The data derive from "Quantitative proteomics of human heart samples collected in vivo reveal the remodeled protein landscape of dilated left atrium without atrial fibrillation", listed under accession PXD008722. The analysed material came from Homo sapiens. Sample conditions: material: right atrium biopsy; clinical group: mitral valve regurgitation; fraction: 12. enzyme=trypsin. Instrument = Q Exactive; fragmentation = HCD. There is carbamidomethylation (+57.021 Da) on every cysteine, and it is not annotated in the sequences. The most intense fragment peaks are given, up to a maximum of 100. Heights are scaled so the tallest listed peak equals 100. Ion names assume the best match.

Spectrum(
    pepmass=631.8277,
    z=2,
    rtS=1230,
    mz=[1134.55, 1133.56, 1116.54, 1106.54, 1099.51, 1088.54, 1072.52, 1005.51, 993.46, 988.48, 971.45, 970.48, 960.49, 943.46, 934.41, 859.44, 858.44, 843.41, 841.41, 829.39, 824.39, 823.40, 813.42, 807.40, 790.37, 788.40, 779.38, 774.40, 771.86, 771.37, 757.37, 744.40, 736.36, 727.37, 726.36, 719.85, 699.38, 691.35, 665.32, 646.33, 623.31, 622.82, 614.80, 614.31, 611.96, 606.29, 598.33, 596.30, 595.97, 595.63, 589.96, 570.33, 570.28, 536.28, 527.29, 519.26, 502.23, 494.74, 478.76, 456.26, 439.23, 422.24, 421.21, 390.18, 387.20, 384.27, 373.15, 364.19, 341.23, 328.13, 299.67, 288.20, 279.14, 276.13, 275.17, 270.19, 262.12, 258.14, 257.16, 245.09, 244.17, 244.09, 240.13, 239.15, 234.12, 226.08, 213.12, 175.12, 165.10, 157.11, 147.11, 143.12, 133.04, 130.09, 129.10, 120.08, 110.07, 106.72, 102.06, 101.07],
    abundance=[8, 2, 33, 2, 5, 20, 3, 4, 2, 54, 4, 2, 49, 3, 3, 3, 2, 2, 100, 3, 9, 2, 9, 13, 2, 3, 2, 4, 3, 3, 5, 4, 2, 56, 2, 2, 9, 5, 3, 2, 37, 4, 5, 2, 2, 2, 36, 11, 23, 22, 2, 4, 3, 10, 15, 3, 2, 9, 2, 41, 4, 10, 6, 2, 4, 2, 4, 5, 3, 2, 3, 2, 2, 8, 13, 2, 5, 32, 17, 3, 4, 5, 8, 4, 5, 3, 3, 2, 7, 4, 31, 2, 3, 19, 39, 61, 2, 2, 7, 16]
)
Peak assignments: imm Q 101.07 | imm E 102.06 | imm F 120.08 | y1-H2O 129.10 | y1-NH3 130.09 | y1 147.11 | int(EN-H2O) 226.08 | int(NF-CO) 234.12 | int(EN) 244.09 | y2-H2O 257.16 | y2-NH3 258.14 | int(NF) 262.12 | b2 270.19 | y2 275.17 | int(FQ) 276.13 | b6 2+ 299.67 | b3 341.23 | b7 2+ 364.19 | int(NFQ) 390.18 | b8 2+ 421.21 | y3 422.24 | b4-NH3 439.23 | b4 456.26 | b9 2+ 494.74 | y4-NH3 519.26 | b5 527.29 | y4 536.28 | a6 570.33 | b6 598.33 | parent-H2O 2+ 622.82 | parent-NH3 2+ 623.31 | y5 665.32 | a7 699.38 | b7 727.37 | y6 736.36 | y7-NH3 790.37 | y7 807.40 | a8 813.42 | b8-H2O 823.40 | b8-NH3 824.39 | b8 841.41 | a9 960.49 | b9-H2O 970.48 | b9-NH3 971.45 | b9 988.48 | y9 993.46 | a10 1088.54 | b10-NH3 1099.51 | y10 1106.54 | b10 1116.54
Plausible peptides:
  RLADAAENFQK, probability 99%
Molecular formula: C54H87N17O18 | Protein: Voltage-dependent calcium channel subunit alpha-2/delta-2 (CACNA2D2, Q9NY47) | Location: 136-146 | Species: Homo sapiens | Residues whose order the peaks leave open: none